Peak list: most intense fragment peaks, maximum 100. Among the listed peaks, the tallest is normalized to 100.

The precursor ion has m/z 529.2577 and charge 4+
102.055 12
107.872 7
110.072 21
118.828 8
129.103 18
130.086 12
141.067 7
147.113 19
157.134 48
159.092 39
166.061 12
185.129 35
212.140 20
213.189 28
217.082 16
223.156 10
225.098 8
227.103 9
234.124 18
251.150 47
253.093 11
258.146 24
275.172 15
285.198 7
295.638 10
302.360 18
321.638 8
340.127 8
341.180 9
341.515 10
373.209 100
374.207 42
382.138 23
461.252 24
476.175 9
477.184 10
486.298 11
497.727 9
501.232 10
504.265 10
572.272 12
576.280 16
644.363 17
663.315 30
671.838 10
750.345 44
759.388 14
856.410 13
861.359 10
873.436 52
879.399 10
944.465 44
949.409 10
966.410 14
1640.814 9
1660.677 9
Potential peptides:
1) LHSHDHKPPVSESSDWQK | 0.99
Modifications: none; Monoisotopic mass: 2112.9977 Da; Mass error: +1.9 ppm; Share of listed intensity explained: 36%; Bonds covered: 10 of 17; Protein: Dolichyl-phosphate-mannose--protein mannosyltransferase 1 (PMT1, P33775); Protein positions: 408-425; Neutral mass: 2113.002 Da
Peak identities:
| m/z | ion |
|---|---|
| 102.055 | imm E |
| 110.072 | imm H |
| 129.103 | y1-H2O |
| 130.086 | y1-NH3 |
| 147.113 | y1 |
| 159.092 | imm W |
| 223.156 | a2 |
| 251.150 | b2 |
| 258.146 | y2-NH3 |
| 275.172 | y2 |
| 295.638 | b5++ |
| 340.127 | internal-SHD |
| 461.252 | y3 |
| 477.184 | internal-HSHD |
| 576.280 | y4 |
| 663.315 | y5 |
| 750.345 | y6 |
| 861.359 | y7-H2O |
| 879.399 | y7 |
| 966.410 | y8 |
Probably co-isolated: IANDSAIPEK, charge 2, m/z 529.28; its peaks: b2 185.129, y3 373.209, b5 501.232, b6 572.272, y6 644.363, y7 759.388, y8 873.436, y9 944.465

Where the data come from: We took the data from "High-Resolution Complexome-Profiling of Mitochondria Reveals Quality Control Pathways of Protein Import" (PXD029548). The sample is from Saccharomyces cerevisiae. Experimental condition: material: isolated mitochondria; extract: digitonin-solubilised protein complexes, blue native gel slice; fraction: gel slice 113. The sample was digested using trypsin. Instrument = Orbitrap Exploris 480.